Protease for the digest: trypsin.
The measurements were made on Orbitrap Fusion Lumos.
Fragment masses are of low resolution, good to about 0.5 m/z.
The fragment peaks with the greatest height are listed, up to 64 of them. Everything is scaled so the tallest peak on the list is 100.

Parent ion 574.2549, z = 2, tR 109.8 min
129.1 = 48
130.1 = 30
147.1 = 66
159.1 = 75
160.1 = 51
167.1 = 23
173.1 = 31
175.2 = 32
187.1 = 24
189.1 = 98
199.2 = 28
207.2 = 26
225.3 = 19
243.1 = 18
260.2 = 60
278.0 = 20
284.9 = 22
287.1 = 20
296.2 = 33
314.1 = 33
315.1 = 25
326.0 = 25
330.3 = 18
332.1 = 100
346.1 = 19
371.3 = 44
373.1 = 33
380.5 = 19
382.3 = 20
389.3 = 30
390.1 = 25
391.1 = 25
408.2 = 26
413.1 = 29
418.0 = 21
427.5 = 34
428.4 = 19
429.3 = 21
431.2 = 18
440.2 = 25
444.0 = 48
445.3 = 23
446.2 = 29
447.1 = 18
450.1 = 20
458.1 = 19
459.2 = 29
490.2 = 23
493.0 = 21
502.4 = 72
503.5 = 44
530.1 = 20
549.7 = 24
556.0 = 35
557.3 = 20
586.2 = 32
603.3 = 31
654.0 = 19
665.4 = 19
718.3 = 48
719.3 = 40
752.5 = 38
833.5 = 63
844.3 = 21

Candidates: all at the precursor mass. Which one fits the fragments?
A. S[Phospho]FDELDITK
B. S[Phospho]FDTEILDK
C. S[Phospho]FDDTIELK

Option C. Count of matched b and y ions: 4 for A, 4 for B and 8 for C.

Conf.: 0.99
Fragment annotation:
* 129.1 = y1-H2O
* 147.1 = y1
* 260.2 = y2
* 287.1 = a2
* 315.1 = b2
* 332.1 = b3-H3PO4
* 389.3 = y3
* 502.4 = y4
* 603.3 = y5
* 718.3 = y6
* 833.5 = y7